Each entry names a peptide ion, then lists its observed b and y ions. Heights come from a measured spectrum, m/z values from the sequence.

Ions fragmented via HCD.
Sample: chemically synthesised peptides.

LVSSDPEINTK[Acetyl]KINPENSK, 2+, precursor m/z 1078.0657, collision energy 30
pic 213.1598 / 31 (b2); pic 234.1448 / 10 (y2); pic 300.1918 / 10 (b3); pic 348.1878 / 23 (y3); pic 502.2508 / 15 (b5); pic 574.2831 / 70 (y5); pic 688.3260 / 36 (y6); pic 714.3963 / 8 (y12++); pic 728.3461 / 11 (b7); pic 801.4101 / 17 (y7);
pic 827.4440 / 100 (y14++); pic 841.4302 / 8 (b8); pic 884.9574 / 8 (y15++); pic 928.4734 / 8 (y16++); pic 929.5051 / 22 (y8); pic 971.9894 / 25 (y17++); pic 1056.5208 / 3 (b10); pic 1099.6106 / 8 (y9); pic 1200.6583 / 10 (y10); pic 1314.7012 / 30 (y11);
pic 1467.8053 / 4 (b13); pic 1581.8483 / 9 (b14); pic 1653.8806 / 15 (y14)

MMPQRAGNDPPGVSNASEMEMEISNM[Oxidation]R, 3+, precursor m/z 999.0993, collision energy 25
pic 175.1190 / 5 (y1); pic 263.0883 / 14 (b2); pic 322.1544 / 5 (y2); pic 436.1973 / 13 (y3); pic 523.2293 / 47 (y4); pic 549.7446 / 3 (b10++); pic 626.7817 / 5 (b12++); pic 636.3134 / 29 (y5); pic 644.3007 / 7 (b5); pic 676.3159 / 12 (b13++);
pic 715.3378 / 6 (b6); pic 719.8319 / 5 (b14++); pic 722.2993 / 3 (y12++); pic 765.3560 / 26 (y6); pic 772.3593 / 5 (b7); pic 776.8534 / 6 (b15++); pic 812.3719 / 17 (b16++); pic 855.8879 / 10 (b17++); pic 886.4022 / 18 (b8); pic 896.3964 / 34 (y7);
pic 920.4092 / 13 (b18++); pic 949.4081 / 7 (y17++); pic 985.9295 / 9 (b19++); pic 997.9344 / 86 (y18++); pic 1001.4291 / 100 (b9); pic 1025.4391 / 29 (y8); pic 1050.4508 / 13 (b20++); pic 1055.4479 / 3 (y19++); pic 1098.4819 / 11 (b10); pic 1156.4795 / 26 (y9);
pic 1180.4923 / 5 (b22++); pic 1237.0344 / 3 (b23++); pic 1252.5562 / 4 (b12); pic 1254.5492 / 3 (y23++); pic 1285.5221 / 17 (y10); pic 1351.6245 / 10 (b13); pic 1367.1049 / 15 (y25++); pic 1372.5542 / 24 (y11); pic 1438.6566 / 5 (b14); pic 1443.5913 / 10 (y12);
pic 1557.6342 / 7 (y13); pic 1644.6663 / 10 (y14)

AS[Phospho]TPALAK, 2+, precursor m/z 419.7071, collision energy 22
pic 147.1128 / 9 (y1); pic 218.1499 / 10 (y2); pic 239.0428 / 12 (b2); pic 250.1656 / 37 (y5++); pic 300.6894 / 4 (y6++); pic 331.2340 / 6 (y3); pic 402.2711 / 6 (y4); pic 499.3239 / 100 (y5); pic 600.3715 / 27 (y6); pic 767.3699 / 9 (y7)